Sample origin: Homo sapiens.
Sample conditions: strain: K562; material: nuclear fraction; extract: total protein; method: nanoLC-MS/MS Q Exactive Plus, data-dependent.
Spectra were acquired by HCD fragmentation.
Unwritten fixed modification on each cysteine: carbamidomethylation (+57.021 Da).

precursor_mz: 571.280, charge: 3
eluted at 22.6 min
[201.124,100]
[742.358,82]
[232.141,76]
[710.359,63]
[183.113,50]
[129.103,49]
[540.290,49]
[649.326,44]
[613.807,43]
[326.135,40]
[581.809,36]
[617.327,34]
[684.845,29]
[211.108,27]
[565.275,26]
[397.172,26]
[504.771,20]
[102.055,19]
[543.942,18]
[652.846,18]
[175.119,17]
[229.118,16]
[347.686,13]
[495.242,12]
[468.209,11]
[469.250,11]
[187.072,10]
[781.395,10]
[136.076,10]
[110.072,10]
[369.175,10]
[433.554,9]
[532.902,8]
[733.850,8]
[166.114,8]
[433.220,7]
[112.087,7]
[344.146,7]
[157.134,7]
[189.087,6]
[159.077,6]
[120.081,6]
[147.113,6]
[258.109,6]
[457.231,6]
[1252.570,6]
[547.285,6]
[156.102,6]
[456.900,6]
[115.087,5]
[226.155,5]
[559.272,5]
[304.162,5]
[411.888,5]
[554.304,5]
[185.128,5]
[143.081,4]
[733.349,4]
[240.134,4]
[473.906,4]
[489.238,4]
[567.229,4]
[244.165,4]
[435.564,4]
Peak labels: 175.119 y1 +R | 232.141 y2 +G | 547.285 y5 +SID | 781.395 y7 +PH | 469.250 y8²⁺ +R | 504.771 y9²⁺ +A | 540.290 y10²⁺ +A | 613.807 y11²⁺ +M(+15.99) | 649.326 y12²⁺ +A | 684.845 y13²⁺ +A | 456.900 y13³⁺ | 742.358 y14²⁺ +D | 495.242 y14³⁺ | 229.118 b2 +EV | 344.146 b3 +D | 1252.570 b12 | 581.809 y11-CH4SO²⁺ | 617.327 y12-CH4SO²⁺ | 652.846 y13-CH4SO²⁺ | 710.359 y14-CH4SO²⁺ | 733.349 y14-H2O²⁺ | 733.850 y14-NH3²⁺ | 211.108 b2-H2O | 326.135 b3-H2O | 397.172 b4-H2O | 468.209 b5-H2O | 102.055 a1 | 201.124 a2 | 565.275 prec-H2O³⁺ | 115.087 int(AA-CO) | 143.081 int(AA) | 159.077 int(DA-CO) | 187.072 int(DA) | 258.109 int(DAA) | 110.072 H immonium | 112.087 R-NH3 immonium | 457.231 y13³⁺ M+1
Candidates:
* EVDAAM(+15.99)AARPHSIDGR, very strong
Theoretical neutral mass: 1710.8108 Da | Matched intensity: 77% | Bond coverage: 12 of 15 | Observed mass: 1710.818 Da | Residues the ladder does not order: E1-V2, P10-H11, I13-D14